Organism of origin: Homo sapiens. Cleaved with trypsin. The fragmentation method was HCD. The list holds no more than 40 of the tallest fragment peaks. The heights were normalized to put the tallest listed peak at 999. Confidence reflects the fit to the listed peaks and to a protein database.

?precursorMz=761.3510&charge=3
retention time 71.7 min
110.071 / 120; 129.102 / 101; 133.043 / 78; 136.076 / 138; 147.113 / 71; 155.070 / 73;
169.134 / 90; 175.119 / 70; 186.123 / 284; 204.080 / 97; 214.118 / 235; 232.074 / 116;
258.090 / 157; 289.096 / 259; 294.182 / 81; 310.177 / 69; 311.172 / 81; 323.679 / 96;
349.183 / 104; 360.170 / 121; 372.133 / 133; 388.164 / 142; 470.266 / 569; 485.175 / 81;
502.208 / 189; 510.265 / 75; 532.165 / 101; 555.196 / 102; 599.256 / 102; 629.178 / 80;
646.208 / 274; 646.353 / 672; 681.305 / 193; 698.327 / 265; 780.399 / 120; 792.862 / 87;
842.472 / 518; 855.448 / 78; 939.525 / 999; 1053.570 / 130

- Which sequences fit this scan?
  {"C[Carbamidomethyl]AGVNPVPC[Carbamidomethyl]NC[Carbamidomethyl]NPPVPTVSSR": 0.99}

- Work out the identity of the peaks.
    175.119 y1 +R
  349.183 y3 +SS
  646.353 y6 +PTV
  323.679 y6++
  842.472 y8 +PV
  939.525 y9 +P
  470.266 y9++
  1053.570 y10 +N
  792.862 y14++
  232.074 b2 +C[Carbamidomethyl]A
  289.096 b3 +G
  388.164 b4 +V
  502.208 b5 +N
  599.256 b6 +P
  698.327 b7 +V
  485.175 b5-NH3
  681.305 b7-NH3
  133.043 a1
  204.080 a2
  360.170 a4
  186.123 internal VN-CO
  214.118 internal VN
  258.090 internal PC[Carbamidomethyl]
  294.182 internal PVP
  311.172 internal VNP
  372.133 internal PC[Carbamidomethyl]N
  532.165 internal PC[Carbamidomethyl]NC[Carbamidomethyl]
  646.208 internal PC[Carbamidomethyl]NC[Carbamidomethyl]N